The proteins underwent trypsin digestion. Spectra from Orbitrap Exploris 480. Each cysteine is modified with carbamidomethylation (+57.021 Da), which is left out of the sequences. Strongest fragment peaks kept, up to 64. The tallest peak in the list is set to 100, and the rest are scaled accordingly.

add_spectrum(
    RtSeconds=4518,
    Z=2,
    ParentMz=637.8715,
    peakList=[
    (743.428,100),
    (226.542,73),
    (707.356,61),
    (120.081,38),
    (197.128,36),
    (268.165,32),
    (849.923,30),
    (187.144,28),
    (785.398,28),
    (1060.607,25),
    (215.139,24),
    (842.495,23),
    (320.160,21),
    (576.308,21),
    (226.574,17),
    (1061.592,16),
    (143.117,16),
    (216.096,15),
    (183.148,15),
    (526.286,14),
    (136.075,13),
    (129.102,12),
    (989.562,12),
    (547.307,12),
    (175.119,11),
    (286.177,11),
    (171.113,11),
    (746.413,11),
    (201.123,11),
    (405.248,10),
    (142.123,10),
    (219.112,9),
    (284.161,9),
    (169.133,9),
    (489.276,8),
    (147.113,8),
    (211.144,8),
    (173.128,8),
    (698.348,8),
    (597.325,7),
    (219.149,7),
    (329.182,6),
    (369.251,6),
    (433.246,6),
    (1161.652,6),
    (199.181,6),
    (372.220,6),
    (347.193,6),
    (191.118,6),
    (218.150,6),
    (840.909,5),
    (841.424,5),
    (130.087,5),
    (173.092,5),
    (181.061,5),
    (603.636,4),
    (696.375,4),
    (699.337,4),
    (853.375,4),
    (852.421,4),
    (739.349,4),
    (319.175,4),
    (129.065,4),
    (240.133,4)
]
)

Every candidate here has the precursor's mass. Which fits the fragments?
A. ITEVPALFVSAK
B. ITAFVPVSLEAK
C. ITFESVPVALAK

Option B.

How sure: 0.99
Peak labels: 120.081 imm F, 129.102 y1-H2O, 130.087 y1-NH3, 147.113 y1, 173.092 int. TA, 187.144 a2, 191.118 int. AF-CO, 197.128 b2-H2O, 201.123 y2-NH3, 215.139 b2, 218.150 y2, 219.112 int. AF, 268.165 b3-H2O, 284.161 int. PVS, 286.177 b3, 320.160 int. TAF, 329.182 y3-H2O, 347.193 y3, 372.220 y7(2+), 405.248 a4, 433.246 b4, 526.286 int. PVSLE, 547.307 y5, 597.325 int. PVSLEA, 743.428 y7, 842.495 y8, 989.562 y9, 1060.607 y10, 1161.652 y11